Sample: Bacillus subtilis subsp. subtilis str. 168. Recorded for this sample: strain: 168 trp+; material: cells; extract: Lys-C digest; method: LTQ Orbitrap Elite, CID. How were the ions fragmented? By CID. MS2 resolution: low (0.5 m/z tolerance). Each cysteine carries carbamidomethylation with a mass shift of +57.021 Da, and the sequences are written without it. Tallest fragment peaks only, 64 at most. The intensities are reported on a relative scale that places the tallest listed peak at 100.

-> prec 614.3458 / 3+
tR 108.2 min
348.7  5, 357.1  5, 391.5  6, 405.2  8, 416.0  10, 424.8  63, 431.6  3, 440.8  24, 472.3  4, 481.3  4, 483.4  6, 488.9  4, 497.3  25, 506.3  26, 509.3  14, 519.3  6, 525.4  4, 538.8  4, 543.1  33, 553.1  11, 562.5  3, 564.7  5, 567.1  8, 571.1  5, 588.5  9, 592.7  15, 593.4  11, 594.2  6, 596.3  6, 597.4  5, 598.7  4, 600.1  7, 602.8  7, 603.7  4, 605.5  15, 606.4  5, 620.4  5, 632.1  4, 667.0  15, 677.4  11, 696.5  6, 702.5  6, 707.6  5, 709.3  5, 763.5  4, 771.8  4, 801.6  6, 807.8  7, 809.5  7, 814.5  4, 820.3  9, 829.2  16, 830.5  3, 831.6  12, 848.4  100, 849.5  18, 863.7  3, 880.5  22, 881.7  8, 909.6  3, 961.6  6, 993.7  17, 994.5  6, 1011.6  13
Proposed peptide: IAPNITVK[Carbamyl]IPMTSDGLK, tentative, 40%
Interpreted peaks: 424.8 = y8^2; 440.8 = b8^2; 497.3 = b9^2; 509.3 = b5; 519.3 = y5; 553.1 = y15^3; 567.1 = y10^2; 593.4 = b6-17; 620.4 = y6; 667.0 = y12^2; 709.3 = b7; 829.2 = y15^2; 848.4 = y8; 849.5 = y8+i; 880.5 = b8; 881.7 = b8+i; 961.6 = y9; 993.7 = b9; 994.5 = b9+i